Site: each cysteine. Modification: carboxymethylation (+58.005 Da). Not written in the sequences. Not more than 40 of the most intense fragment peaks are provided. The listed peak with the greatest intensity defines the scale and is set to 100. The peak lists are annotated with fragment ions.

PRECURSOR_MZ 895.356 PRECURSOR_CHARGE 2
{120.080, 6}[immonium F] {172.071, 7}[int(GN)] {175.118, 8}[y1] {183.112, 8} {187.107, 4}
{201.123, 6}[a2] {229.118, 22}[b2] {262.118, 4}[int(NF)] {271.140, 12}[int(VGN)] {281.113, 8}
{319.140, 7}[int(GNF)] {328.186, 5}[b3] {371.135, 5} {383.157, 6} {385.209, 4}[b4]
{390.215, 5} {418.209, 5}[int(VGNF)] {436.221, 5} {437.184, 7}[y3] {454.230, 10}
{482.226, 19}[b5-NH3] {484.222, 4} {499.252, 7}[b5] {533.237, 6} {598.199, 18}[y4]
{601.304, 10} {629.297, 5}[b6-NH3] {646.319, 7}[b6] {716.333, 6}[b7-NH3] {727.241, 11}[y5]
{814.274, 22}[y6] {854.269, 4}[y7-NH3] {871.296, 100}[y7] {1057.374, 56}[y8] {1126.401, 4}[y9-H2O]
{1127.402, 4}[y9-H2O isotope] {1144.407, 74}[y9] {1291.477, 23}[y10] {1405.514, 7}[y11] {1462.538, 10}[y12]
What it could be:
1. LDVGNFSWGSECCTR (good, 90%)
Calculated monoisotopic mass: 1788.7083 Da; Share of listed intensity explained: 87%; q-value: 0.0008; Species: Homo sapiens; Neutral mass: 1788.697 Da; Residues the ladder does not order: L1-D2, C13-T14

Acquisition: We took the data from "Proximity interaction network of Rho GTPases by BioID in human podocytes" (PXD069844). Sample: Homo sapiens. The sample: material: immortalized podocytes, streptavidin pulldown. Enzyme: trypsin. The instrument used was Orbitrap Fusion.